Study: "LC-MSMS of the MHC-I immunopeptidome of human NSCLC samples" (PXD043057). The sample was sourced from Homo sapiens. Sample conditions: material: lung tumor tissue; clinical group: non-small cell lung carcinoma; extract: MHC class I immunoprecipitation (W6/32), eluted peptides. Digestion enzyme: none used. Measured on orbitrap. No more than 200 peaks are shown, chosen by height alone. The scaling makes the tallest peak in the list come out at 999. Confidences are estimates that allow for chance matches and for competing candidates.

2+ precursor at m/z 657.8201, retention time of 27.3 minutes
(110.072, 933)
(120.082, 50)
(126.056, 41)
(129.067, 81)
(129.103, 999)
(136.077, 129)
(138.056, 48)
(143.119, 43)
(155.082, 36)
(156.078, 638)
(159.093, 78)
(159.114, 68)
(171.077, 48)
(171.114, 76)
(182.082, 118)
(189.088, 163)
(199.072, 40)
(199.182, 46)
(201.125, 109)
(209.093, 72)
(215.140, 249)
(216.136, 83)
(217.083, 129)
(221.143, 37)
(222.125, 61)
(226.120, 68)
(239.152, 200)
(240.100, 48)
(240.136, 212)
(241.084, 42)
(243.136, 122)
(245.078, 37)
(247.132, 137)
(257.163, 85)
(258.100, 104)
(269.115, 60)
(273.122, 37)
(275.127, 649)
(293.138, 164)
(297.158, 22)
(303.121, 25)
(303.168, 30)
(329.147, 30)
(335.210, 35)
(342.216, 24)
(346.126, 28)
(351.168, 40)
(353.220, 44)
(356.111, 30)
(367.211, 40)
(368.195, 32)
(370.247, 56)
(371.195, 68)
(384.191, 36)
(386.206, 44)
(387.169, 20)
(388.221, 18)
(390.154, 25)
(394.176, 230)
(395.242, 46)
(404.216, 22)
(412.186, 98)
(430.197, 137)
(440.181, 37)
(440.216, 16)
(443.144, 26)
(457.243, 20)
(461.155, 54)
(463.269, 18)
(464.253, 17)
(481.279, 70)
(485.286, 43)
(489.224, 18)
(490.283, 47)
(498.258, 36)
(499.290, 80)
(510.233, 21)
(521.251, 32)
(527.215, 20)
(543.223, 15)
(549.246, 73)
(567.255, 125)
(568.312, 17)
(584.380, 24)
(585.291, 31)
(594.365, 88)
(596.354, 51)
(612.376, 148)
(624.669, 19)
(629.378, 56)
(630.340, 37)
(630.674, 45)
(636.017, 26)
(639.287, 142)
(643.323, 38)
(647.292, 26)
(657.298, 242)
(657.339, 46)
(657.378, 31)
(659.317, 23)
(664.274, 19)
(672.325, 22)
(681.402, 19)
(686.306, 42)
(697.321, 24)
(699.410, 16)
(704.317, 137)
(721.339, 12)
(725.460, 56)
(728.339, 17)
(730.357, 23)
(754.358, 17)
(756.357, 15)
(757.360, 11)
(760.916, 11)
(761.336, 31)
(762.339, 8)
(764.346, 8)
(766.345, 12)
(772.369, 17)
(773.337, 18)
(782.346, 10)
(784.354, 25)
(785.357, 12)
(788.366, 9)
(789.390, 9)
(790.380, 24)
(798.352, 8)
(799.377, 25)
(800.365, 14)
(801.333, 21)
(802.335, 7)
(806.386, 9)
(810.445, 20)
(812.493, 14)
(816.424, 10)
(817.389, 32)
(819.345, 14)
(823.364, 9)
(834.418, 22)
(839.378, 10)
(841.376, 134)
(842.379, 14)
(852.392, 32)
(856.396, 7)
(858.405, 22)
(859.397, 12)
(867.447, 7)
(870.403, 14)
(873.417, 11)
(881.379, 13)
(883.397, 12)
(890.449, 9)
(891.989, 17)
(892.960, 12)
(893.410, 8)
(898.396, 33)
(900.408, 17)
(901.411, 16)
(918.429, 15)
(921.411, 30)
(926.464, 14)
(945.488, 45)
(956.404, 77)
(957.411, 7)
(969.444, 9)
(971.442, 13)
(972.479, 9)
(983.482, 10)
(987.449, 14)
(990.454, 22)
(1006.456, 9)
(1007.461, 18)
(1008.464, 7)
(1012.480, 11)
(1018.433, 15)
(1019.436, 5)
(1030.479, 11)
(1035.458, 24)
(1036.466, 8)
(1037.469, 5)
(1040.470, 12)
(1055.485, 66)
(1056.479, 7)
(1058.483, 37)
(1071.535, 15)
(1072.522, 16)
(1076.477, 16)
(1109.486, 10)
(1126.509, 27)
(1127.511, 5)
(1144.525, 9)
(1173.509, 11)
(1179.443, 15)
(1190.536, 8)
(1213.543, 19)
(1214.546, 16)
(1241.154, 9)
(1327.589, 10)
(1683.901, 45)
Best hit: KQAEWSSKTSY
Estimated probability: 85%
Modifications: none | Chemical formula: C58H87N15O20 | Calculated monoisotopic mass: 1313.6252 Da | Share of listed intensity explained: 13% | Protein match: Trichoplein keratin filament-binding protein (TCHP, Q9BT92) | Location: 50-60 | Protein's organism: Homo sapiens
Assignments: 136.077 = imm Y | 159.093 = imm W | 182.082 = y1 | 239.152 = b2-18 | 240.136 = b2-17 | 257.163 = b2 | 269.115 = y2 | 440.216 = b4-17 | 457.243 = b4 | 498.258 = y4 | 585.291 = y5 | 643.323 = b5 | 672.325 = y6 | 730.357 = b6 | 789.390 = a7 | 799.377 = b7-18 | 800.365 = b7-17 | 817.389 = b7 | 841.376 = y7-17 | 842.379 = y7-17 13C | 858.405 = y7 | 945.488 = b8 | 969.444 = y8-18 | 987.449 = y8 | 1040.470 = y9-18 | 1058.483 = y9